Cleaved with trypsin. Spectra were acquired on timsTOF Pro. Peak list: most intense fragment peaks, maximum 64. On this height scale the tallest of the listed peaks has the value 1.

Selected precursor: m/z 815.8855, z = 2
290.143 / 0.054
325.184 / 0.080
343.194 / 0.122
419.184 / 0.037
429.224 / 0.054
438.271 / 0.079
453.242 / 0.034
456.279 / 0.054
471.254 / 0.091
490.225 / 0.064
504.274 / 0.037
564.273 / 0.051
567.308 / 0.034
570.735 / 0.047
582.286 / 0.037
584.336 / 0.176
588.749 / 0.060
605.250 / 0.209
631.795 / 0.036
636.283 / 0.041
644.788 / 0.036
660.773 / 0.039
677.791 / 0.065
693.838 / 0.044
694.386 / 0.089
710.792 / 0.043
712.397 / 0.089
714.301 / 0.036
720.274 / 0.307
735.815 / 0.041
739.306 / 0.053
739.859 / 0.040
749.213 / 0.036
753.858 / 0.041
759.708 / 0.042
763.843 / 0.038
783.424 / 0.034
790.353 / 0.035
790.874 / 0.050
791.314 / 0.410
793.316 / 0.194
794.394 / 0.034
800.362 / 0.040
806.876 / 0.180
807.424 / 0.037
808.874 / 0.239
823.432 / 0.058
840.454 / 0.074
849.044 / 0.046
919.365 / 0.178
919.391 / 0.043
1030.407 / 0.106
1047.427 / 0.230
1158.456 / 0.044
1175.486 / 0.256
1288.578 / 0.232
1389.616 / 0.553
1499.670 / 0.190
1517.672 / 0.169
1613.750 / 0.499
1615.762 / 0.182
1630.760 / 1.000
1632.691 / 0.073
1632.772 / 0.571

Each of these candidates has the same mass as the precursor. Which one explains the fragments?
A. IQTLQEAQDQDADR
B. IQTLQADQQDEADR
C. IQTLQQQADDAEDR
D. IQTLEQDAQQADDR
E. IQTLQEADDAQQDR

Pick C, IQTLQQQADDAEDR. The b and y ion matches total 10 for A, 12 for B, 18 for C, 8 for D and 10 for E.

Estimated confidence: 0.99
Peak identities: 290.143 (y2), 419.184 (y3), 490.225 (y4), 605.250 (y5), 720.274 (y6), 791.314 (y7), 919.365 (y8), 1047.427 (y9), 1175.486 (y10), 1288.578 (y11), 644.788 (y11++), 1389.616 (y12), 1517.672 (y13), 343.194 (b3), 456.279 (b4), 584.336 (b5), 712.397 (b6), 840.454 (b7), 1030.407 (y9-NH3), 1158.456 (y10-NH3), 1499.670 (y13-H2O), 325.184 (b3-H2O), 438.271 (b4-H2O), 567.308 (b5-NH3), 694.386 (b6-H2O), 823.432 (b7-NH3), 806.876 (precursor-H2O++), 1630.760 (precursor), 471.254 (int QTLQ)